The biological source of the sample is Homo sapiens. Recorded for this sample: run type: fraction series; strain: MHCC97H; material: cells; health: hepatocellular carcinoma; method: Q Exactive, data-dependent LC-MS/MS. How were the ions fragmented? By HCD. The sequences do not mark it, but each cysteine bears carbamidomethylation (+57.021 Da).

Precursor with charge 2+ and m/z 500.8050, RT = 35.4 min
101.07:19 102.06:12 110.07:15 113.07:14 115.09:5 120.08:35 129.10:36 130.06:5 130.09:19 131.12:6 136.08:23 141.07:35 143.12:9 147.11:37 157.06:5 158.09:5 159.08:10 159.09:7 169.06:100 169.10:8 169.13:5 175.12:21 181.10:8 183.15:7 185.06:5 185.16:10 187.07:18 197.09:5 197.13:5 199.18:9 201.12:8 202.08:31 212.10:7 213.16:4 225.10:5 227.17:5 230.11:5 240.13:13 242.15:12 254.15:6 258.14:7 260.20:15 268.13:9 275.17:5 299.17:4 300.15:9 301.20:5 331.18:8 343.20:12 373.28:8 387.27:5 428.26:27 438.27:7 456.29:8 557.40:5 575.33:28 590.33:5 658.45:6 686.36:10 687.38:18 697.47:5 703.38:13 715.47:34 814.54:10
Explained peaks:
147.11  y1 +K
260.20  y2 +L
373.28  y3 +L
557.40  y5 +AL
658.45  y6 +T
715.47  y7 +G
814.54  y8 +V
187.07  b2 +(ac)-SG
129.10  y1-H2O
130.09  y1-NH3
169.06  b2-H2O
268.13  b3-H2O
102.06  a1
159.08  a2
258.14  a3
212.10  GTA-H2O internal
230.11  GTA internal
343.20  GTAL internal
Proposed sequence: (ac)-SGVGTALLLK
Conf.: 99%
Formula: C45H81N11O14
Precursor mass error: -1.0 ppm
Matched intensity: 41%
Bond coverage: 7 of 9
Species: Homo sapiens
Stretches of unproven order: S1-G2, A6-L7